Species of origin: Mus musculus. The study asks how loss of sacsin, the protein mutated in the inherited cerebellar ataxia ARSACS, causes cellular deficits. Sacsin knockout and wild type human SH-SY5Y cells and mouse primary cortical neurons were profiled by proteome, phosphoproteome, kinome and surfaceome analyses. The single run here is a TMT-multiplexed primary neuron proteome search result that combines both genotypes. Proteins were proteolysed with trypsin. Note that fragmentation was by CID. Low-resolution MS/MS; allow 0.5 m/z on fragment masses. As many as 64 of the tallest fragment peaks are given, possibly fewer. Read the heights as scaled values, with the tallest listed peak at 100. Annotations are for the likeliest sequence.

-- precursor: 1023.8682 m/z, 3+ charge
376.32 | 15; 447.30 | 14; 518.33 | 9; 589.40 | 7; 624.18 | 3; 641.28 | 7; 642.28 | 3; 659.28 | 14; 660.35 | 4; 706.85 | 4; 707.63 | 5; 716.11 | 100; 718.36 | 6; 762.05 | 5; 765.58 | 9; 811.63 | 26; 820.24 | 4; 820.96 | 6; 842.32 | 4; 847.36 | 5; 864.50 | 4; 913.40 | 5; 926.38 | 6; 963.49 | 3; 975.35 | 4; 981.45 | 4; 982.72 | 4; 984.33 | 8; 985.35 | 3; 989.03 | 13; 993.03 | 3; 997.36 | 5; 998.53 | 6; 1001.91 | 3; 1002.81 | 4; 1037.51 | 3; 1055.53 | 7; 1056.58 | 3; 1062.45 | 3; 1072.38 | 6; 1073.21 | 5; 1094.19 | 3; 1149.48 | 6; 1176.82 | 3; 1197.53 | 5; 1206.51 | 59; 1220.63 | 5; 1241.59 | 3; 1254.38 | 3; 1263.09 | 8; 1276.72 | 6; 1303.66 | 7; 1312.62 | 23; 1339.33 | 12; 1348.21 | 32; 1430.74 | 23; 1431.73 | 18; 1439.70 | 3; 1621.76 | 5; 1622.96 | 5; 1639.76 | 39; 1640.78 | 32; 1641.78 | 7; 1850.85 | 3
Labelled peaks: 376.32 -> y1+ | 447.30 -> y2+ | 518.33 -> y3+ | 589.40 -> y4+ | 641.28 -> b7-H2O+ | 659.28 -> b7+ | 660.35 -> b7+ 13C | 716.11 -> y12++ | 718.36 -> y5+ | 765.58 -> y13++ | 811.63 -> b17-H2O++ | 847.36 -> y6+ | 926.38 -> b10+ | 975.35 -> y7+ | 997.36 -> b11+ | 1037.51 -> y18++ | 1062.45 -> y8+ | 1149.48 -> y9+ | 1206.51 -> y22++ | 1220.63 -> y10+ | 1263.09 -> y23++ | 1276.72 -> b26++ | 1312.62 -> b27++ | 1430.74 -> y12+ | 1431.73 -> y12+ 13C | 1439.70 -> b15+ | 1621.76 -> b17-H2O+ | 1639.76 -> b17+ | 1640.78 -> b17+ 13C
Possible peptides:
1. GTTSAQLPGLAQENATVPIASSQEEAAAK(tmt)	high
Calculated monoisotopic mass: 3068.5829 Da; Mass error: -0.0 ppm; Matched intensity: 70%; Cleavages seen: 17 of 28; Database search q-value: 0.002; From protein: Protein phosphatase 1 regulatory subunit 21 (Ppp1r21, Q3TDD9); Taxon: Mus musculus; Neutral mass: 3068.583 Da; Order not fixed by the main ion series: G1-Q6, P8-L10, Q12-A15, P18-I19